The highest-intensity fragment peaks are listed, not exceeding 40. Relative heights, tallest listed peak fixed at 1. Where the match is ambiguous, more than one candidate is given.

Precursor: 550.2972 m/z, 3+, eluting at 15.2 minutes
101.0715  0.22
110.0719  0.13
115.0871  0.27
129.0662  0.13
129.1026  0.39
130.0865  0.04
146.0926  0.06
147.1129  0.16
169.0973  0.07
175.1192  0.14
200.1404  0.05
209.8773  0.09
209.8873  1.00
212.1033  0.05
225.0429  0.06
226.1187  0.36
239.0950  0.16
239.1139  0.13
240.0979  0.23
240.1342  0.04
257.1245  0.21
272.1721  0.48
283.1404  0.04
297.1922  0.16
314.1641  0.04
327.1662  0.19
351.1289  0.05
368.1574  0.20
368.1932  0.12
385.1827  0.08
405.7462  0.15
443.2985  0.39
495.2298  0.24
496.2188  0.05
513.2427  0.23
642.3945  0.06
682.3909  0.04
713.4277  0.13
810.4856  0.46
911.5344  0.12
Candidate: QQQQPQTPAAQPAKK - 0.99
Modifications: none | Molecular formula: C70H117N23O23 | Theoretical neutral mass: 1647.8693 Da | Error: +0.3 ppm | Share of listed intensity explained: 62% | Bonds covered: 9 of 14 | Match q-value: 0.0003 | Neutral mass: 1647.870 Da | Residues the ladder does not order: P5-Q6, A10-Q11, P12-K14
Interpreted peaks: 101.0715 [a1] | 129.1026 [y1-H2O] | 130.0865 [y1-NH3] | 147.1129 [y1] | 169.0973 [PA internal] | 200.1404 [AK internal] | 226.1187 [QP internal] | 239.1139 [b2-H2O] | 240.0979 [b2-NH3] | 240.1342 [PAA internal] | 257.1245 [b2] | 297.1922 [PAK internal] | 327.1662 [PQT internal] | 368.1574 [b3-NH3] | 368.1932 [PAAQ internal] | 385.1827 [b3] | 405.7462 [y8^2+] | 443.2985 [y4] | 495.2298 [b4-H2O] | 496.2188 [b4-NH3] | 513.2427 [b4] | 642.3945 [y6] | 713.4277 [y7] | 810.4856 [y8] | 911.5344 [y9]

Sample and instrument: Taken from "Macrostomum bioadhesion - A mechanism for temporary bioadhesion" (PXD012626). The sample was obtained from Macrostomum lignano. Conditions of this sample: strain: DV1; material: tail tissue; extract: deglycosylated. Proteolysis was carried out with trypsin. Mass spectrometer: Q Exactive. Fragmentation method: HCD.